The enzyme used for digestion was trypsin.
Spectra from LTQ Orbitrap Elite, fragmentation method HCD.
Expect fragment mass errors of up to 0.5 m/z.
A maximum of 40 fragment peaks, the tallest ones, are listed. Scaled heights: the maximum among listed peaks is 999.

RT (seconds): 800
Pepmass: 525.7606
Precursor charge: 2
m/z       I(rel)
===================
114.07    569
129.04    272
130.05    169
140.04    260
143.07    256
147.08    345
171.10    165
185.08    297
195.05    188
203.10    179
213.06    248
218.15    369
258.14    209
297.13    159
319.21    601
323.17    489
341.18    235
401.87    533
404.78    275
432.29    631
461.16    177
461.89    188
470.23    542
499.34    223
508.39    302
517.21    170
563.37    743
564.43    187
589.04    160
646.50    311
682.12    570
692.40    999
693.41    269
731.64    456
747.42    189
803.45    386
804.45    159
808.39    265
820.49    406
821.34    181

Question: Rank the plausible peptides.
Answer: ETQEMLTAK
Certainty: high

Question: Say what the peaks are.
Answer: y1+ 147.08; y2+ 218.15; y3+ 319.21; y4+ 432.29; y5+ 563.37; y6+ 692.40; y7+ 820.49; y8++ 461.16; y1-H2O+ 129.04; b2-H2O+ 213.06; b3-H2O+ 341.18; b4-H2O+ 470.23; a2+ 203.10; y5+ isotope 564.43; y6+ isotope 693.41; y7+ isotope 821.34

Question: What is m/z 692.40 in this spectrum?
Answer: Ion: y6+. m/z: 692.40. Corresponds to the last 6 residues (EMLTAK), charge 1+.

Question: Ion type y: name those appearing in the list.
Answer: y1, y2, y3, y4, y5, y6, y7 and y8.

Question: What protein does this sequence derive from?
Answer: Uncharacterized protein (Ccel_1441, B8I1W9, Ruminiclostridium cellulolyticum), residues 77 to 85.